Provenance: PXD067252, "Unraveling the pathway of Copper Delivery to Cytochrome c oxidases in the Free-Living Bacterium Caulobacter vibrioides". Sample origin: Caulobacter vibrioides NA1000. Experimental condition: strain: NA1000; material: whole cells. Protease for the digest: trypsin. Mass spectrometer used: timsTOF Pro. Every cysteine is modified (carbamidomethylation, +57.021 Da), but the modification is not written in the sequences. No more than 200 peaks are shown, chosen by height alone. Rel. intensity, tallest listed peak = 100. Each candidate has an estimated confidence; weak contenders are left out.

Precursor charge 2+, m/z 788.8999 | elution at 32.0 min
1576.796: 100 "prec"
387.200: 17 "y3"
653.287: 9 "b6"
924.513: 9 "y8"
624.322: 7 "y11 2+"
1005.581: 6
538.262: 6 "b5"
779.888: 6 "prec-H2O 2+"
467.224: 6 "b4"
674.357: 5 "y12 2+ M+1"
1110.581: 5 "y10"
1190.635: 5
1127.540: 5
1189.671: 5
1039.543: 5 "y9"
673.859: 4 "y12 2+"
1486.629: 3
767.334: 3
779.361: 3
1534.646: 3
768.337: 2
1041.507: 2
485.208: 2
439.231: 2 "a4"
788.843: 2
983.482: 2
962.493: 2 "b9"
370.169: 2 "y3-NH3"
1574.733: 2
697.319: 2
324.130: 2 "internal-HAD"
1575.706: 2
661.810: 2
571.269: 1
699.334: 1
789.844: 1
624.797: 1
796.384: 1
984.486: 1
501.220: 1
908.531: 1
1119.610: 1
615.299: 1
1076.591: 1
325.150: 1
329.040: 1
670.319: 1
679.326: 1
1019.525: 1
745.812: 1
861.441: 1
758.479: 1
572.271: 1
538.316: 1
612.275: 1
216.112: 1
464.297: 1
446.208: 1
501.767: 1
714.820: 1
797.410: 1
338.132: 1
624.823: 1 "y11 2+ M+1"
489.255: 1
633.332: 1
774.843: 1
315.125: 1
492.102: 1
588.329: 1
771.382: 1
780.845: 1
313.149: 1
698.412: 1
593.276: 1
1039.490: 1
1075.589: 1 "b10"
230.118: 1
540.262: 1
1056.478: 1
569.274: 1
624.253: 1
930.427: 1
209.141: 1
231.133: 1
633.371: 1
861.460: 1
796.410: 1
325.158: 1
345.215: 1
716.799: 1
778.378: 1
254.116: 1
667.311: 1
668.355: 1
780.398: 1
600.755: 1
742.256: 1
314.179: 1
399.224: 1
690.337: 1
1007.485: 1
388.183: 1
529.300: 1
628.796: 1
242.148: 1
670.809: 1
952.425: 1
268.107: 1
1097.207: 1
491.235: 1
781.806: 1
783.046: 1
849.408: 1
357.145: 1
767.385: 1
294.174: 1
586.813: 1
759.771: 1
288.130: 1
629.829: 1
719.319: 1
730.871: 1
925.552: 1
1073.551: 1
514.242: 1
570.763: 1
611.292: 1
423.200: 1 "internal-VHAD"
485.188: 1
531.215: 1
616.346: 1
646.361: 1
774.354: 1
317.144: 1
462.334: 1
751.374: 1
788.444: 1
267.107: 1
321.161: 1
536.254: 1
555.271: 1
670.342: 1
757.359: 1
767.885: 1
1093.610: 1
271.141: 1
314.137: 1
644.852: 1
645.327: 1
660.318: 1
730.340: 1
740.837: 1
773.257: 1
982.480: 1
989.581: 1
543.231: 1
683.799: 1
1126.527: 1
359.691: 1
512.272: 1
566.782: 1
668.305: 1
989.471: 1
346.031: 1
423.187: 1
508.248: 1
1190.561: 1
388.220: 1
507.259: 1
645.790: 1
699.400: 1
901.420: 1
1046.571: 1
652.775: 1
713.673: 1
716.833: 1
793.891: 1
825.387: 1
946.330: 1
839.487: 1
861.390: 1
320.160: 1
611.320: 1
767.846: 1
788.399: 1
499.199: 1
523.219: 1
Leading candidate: TEVHADPLVIDPDR (very strong, 99%)
Mods: none
Precursor error: -2.6 ppm
Intensity explained: 55%
Bonds covered: 8 of 13
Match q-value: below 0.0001
Source protein: histidine kinase (phyK, A0A0H3CDH4)
Protein positions: 455-468
Taxon: Caulobacter vibrioides
Observed mass: 1575.785 Da
Stretches of unproven order: T1-E2, P7-V9, P12-R14
Looks chimeric with: AGSATPSPPIGPALGQR, 2+, precursor 788.92. Ions: b5 388.18, b7 572.27, y9 908.53, y10 1005.58, y12 1189.67